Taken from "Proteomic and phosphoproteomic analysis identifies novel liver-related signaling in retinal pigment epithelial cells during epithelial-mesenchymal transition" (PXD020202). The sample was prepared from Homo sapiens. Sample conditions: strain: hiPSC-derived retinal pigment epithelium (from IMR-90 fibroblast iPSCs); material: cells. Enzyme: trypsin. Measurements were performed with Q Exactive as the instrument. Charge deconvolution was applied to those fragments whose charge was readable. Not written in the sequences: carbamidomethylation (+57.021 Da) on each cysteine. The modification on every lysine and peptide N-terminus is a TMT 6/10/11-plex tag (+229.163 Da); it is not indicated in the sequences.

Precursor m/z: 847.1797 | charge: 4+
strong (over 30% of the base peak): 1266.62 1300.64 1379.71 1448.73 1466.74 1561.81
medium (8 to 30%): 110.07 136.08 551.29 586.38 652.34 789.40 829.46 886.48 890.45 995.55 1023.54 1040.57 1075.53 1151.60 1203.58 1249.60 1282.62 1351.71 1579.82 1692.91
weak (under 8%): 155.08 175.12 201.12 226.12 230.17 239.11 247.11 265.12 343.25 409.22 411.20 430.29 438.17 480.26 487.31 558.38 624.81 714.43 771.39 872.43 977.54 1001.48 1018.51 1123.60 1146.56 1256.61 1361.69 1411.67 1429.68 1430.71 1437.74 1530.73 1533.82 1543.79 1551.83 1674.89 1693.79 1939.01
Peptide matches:
#1 LSGVQDGHQDISLLYTEPGAGQTHTAASFR, high
Elemental formula: C144[13C]4H230N41[15N]O49; Calculated monoisotopic mass: 3384.6901 Da; Precursor error: -0.1 ppm; Intensity explained: 96%; Backbone bonds with an ion: 28 of 29; Protein match: Collagen alpha-1(XVIII) chain (COL18A1, P39060); Location: 540-569; Species: Homo sapiens; Precursor neutral mass: 3384.690 Da; Stretches of unproven order: S28-F29
Fragment ions: 110.07 [Imm-H]; 136.08 [Imm-Y]; 155.08 [internal PG]; 175.12 [y1]; 201.12 [internal IS]; 226.12 [internal PGA]; 230.17 [whole tag]; 239.11 [internal TH]; 247.11 [internal YT-H2O]; 265.12 [internal YT]; 343.25 [b1]; 409.22 [y3]; 411.20 [internal THTA]; 430.29 [b2]; 438.17 [internal QDGH]; 480.26 [y4]; 487.31 [b3]; 551.29 [y5]; 558.38 [a4]; 586.38 [b4]; 624.81 [b10-H2O^2+]; 652.34 [y6]; 714.43 [b5]; 771.39 [y7-H2O]; 789.40 [y7]; 829.46 [b6]; 872.43 [y8-H2O]; 886.48 [b7]; 890.45 [y8]; 995.55 [a8]; 1001.48 [y9-NH3]; 1018.51 [y9]; 1023.54 [b8]; 1075.53 [y10]; 1123.60 [a9]; 1146.56 [y11]; 1151.60 [b9]; 1203.58 [y12]; 1249.60 [b10-NH3]; 1266.62 [b10]; 1282.62 [y13-H2O]; 1300.64 [y13]; 1351.71 [a11]; 1361.69 [b11-H2O]; 1379.71 [b11]; 1411.67 [y14-H2O]; 1429.68 [y14]; 1448.73 [b12-H2O]; 1466.74 [b12]; 1530.73 [y15]; 1551.83 [a13]; 1561.81 [b13-H2O]; 1579.82 [b13]; 1674.89 [b14-H2O]; 1692.91 [b14]; 1693.79 [y16]; 1939.01 [b16-H2O]